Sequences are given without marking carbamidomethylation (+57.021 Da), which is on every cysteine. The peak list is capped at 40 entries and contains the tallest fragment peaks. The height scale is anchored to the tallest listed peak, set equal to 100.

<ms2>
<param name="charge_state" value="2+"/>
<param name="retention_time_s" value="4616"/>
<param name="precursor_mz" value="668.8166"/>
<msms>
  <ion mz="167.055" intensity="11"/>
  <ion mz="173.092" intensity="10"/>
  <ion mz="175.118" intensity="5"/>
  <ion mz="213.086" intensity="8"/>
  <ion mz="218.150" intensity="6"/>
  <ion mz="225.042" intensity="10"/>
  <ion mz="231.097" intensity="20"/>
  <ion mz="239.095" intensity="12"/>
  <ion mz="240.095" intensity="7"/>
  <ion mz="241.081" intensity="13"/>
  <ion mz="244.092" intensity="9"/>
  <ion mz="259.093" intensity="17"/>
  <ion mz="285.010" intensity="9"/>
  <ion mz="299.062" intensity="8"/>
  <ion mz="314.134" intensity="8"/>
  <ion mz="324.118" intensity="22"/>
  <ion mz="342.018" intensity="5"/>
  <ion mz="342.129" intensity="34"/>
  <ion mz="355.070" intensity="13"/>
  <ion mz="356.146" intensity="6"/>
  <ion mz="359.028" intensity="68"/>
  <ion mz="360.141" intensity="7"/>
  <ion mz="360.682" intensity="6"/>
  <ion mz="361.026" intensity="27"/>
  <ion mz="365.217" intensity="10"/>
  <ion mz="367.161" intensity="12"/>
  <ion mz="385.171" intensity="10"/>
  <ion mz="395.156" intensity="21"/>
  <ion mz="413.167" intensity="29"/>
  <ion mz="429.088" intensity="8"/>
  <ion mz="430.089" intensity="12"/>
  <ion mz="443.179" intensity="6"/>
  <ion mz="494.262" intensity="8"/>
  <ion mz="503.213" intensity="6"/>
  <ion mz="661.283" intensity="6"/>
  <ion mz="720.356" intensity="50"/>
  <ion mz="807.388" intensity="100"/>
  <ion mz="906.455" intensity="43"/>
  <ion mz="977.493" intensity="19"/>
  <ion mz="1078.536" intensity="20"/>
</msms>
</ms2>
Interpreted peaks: 173.092 internal TA, 218.150 y2, 231.097 a2, 241.081 b2-H2O, 259.093 b2, 314.134 internal SPE, 342.129 b3-H2O, 356.146 internal PEE, 360.141 b3, 360.682 y6^2, 365.217 y3, 413.167 b4-H2O, 443.179 internal SPEE, 494.262 y4, 503.213 internal PEEF, 720.356 y6, 807.388 y7, 906.455 y8, 977.493 y9, 1078.536 y10
Ranking: {"EETAVSPEEFAK": "near certain"}
Modifications: none
Theoretical neutral mass: 1335.6194 Da
Error: -0.6 ppm
Matched intensity: 59%
Bonds covered: 8 of 11
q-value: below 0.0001
Source protein: 1-(5-phosphoribosyl)-5-[(5-phosphoribosylamino)methylideneamino] imidazole-4-carboxamide isomerase (hisA, O67328)
Measured neutral mass: 1335.619 Da
Residues the ladder does not order: P7-E8, A11-K12

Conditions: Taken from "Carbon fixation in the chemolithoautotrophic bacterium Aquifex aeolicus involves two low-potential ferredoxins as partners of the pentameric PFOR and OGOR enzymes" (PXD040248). Origin (species): Aquifex aeolicus. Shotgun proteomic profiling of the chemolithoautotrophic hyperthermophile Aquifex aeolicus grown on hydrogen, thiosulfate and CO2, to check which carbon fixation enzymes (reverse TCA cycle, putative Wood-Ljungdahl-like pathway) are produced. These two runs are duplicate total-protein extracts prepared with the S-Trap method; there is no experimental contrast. Conditions of this sample: strain: VF5; material: cells; medium: SME mineral medium with thiosulfate under H2/CO2; time: late exponential phase; extract: total protein extract (5% SDS), S-Trap digestion. Proteins were cut into peptides with trypsin. For these measurements the instrument was Q Exactive and fragmentation was done by HCD.